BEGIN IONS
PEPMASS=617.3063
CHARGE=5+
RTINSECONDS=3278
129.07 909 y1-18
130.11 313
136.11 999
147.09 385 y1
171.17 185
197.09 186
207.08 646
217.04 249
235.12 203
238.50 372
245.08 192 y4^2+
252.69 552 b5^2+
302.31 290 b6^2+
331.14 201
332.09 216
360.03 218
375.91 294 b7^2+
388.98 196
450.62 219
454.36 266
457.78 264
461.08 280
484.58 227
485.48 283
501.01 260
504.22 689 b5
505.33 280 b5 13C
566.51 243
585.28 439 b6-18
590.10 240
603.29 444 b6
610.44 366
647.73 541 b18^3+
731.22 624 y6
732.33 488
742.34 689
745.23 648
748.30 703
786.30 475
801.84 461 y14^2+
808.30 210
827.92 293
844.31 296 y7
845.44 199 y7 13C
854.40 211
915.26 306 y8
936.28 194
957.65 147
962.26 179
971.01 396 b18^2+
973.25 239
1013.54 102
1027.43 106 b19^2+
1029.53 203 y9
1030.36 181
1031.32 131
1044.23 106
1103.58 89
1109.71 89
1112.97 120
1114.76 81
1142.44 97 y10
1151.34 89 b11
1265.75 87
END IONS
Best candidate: HGATHVFASKDSEITDEDINAILERGEK (0.99)
Modifications: none; Error: -1.7 ppm; Intensity explained: 39%; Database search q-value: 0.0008; Measured neutral mass: 3081.495 Da

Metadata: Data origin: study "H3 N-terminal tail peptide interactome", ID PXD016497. Sample source (organism): Xenopus laevis. The sample: material: egg extract; extract: biotinylated H3.3 N-terminal tail peptide pull-down, streptavidin beads. The proteins were cleaved with trypsin. Fragmentation: HCD; instrument: Orbitrap Fusion. Expect fragment mass errors of up to 0.5 m/z.